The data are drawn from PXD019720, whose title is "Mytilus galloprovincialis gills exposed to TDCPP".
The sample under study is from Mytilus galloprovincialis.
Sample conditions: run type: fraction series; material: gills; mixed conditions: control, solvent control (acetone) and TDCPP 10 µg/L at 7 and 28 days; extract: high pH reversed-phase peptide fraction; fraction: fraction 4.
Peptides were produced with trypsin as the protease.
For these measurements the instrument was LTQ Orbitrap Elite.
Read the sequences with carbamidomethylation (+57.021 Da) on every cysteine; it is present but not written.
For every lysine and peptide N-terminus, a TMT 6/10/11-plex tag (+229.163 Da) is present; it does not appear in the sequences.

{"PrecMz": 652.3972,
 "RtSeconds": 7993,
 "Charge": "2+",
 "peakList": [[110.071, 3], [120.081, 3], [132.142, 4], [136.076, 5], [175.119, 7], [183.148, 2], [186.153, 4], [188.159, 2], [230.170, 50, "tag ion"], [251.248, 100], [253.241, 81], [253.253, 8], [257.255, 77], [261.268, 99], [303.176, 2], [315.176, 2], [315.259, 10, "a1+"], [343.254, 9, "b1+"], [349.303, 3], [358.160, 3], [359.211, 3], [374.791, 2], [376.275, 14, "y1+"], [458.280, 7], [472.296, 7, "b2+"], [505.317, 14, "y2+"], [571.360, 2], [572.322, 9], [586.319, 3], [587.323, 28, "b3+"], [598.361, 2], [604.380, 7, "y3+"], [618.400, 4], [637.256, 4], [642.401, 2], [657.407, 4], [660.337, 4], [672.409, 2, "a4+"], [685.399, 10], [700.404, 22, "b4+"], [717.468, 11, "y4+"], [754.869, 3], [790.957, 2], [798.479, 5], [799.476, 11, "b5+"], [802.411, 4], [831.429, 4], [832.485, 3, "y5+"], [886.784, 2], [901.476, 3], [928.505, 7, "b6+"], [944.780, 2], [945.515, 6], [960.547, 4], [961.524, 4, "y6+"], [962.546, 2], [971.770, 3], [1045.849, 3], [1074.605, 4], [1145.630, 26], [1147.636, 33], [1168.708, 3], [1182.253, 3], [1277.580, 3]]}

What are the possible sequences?
LEDLVEK
Match confidence: 95%